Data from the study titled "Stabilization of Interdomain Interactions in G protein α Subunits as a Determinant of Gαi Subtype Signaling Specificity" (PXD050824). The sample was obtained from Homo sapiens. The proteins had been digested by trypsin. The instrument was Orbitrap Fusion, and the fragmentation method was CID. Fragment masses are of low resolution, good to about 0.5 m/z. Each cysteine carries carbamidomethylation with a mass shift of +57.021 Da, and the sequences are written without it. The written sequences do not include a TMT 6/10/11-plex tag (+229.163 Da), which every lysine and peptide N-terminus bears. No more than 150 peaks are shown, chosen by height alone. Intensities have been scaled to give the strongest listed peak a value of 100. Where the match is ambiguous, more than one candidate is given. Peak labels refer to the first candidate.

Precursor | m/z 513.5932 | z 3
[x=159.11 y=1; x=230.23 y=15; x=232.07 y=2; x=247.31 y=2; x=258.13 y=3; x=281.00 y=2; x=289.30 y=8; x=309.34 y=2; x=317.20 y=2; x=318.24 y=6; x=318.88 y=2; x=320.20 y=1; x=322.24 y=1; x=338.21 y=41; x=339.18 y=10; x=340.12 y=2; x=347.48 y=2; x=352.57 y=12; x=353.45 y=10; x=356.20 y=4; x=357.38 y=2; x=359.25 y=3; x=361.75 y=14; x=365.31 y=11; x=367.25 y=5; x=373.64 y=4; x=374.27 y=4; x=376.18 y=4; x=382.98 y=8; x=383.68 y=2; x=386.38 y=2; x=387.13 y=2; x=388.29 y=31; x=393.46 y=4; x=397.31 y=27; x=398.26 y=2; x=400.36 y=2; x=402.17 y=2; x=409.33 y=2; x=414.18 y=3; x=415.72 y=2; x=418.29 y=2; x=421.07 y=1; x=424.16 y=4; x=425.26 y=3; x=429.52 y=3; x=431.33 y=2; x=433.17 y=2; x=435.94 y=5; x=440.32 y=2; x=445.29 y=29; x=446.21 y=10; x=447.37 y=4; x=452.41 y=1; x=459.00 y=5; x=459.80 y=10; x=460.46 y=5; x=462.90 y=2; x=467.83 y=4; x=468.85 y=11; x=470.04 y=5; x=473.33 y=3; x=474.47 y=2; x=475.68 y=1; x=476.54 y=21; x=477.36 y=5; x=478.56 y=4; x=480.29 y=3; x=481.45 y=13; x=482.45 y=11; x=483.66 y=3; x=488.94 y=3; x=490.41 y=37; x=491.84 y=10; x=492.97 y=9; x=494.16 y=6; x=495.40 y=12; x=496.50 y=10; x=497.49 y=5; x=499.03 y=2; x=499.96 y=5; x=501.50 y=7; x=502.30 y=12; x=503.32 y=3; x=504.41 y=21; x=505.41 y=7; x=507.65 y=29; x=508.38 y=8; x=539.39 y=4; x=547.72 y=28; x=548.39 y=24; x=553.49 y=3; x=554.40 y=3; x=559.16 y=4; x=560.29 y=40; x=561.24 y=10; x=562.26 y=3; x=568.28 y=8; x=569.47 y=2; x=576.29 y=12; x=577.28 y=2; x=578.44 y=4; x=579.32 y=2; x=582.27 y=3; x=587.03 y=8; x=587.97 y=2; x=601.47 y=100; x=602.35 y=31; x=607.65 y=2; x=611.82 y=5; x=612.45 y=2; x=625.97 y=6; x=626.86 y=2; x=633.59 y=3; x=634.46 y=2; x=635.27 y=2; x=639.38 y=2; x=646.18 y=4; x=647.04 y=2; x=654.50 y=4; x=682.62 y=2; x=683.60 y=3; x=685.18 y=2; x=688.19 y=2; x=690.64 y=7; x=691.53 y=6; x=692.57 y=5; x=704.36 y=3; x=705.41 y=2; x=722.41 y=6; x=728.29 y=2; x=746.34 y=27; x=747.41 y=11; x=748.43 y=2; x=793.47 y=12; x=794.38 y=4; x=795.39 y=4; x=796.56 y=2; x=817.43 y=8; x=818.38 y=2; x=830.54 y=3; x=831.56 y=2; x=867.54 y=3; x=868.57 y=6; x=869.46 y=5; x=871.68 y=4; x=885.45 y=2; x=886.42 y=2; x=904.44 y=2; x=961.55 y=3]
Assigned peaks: 289.30 is y3, 388.29 is y4, 445.29 is y5, 560.29 is y6, 746.34 is y7, 817.43 is y8, 367.25 is b1, 722.41 is b6, 361.75 is b6++, 793.47 is b7, 397.31 is b7++, 490.41 is b8++, 547.72 is b9++, 576.29 is b10++, 704.36 is b6-H2O, 481.45 is y10++ or b8-H2O++, 507.65 is prec-H2O+++, 446.21 is y5 isotope, 561.24 is y6 isotope, 705.41 is b6-H2O isotope, 747.41 is y7 isotope, 794.38 is b7 isotope, 818.38 is y8 isotope
ID: HGPGGSAWDGVGGR
Confidence in the match: firm
Could also be: nothing close
Modified residues: only the fixed ones; Explained intensity: 33%; Backbone bonds with an ion: 7 of 13; Protein match: Regulator of G-protein signaling 12 (RGS12, O14924); Taxon: Homo sapiens; Neutral mass: 1537.758 Da; Residues whose order the peaks leave open: G2-S6, G12-R14